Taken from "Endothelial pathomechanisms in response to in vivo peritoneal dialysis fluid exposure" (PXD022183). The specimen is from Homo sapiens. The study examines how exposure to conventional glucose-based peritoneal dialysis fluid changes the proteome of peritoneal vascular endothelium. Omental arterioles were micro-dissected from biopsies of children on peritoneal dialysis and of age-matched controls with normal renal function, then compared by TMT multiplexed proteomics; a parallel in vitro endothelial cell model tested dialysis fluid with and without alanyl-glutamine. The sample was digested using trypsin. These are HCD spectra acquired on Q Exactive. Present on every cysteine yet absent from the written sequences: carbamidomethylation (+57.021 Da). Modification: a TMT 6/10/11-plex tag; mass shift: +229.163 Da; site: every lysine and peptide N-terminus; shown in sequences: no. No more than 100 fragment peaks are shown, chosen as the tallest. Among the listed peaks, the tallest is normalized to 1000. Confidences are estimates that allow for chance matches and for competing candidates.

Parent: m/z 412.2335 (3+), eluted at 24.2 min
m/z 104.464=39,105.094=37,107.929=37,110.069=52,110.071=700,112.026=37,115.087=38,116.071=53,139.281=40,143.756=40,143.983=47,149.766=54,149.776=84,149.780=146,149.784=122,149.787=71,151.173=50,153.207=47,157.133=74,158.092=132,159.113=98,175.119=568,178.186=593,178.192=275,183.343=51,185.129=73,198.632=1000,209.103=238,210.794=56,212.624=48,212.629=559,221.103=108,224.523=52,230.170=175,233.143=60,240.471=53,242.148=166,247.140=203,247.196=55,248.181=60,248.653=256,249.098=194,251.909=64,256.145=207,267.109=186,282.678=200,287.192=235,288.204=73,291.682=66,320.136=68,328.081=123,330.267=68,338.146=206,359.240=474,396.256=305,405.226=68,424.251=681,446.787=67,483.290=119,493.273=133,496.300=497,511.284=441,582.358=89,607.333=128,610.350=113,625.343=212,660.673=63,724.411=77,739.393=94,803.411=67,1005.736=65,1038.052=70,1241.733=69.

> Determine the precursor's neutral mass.
1233.679 Da; that is (m/z − 1.00728) times 3.

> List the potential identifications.
* GHSVEHALR, 99%

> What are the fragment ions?
110.071 [imm(H)]; 424.251 [b2]; 175.119 [y1]; 212.629 [b2 2+]; 496.300 [y4]; 359.240 [y3]; 511.284 [b3]; 396.256 [a2]; 248.653 [y4 2+]; 209.103 [int HA]; 287.192 [b1]; 625.343 [y5]; 256.145 [b3 2+]; 338.146 [int EHA]; 247.140 [b3-H2O 2+]; 249.098 [int EH-H2O]; 267.109 [int EH]; 230.170 [whole tag]; 493.273 [b3-H2O]; 158.092 [y1-NH3]; 607.333 [y5-H2O]; 483.290 [a3]; 610.350 [b4]; 739.393 [b5]; 582.358 [a4]; 724.411 [y6]; 157.133 [int AL-CO]; 185.129 [int AL]; 288.204 [y2]; 320.136 [int EHA-H2O]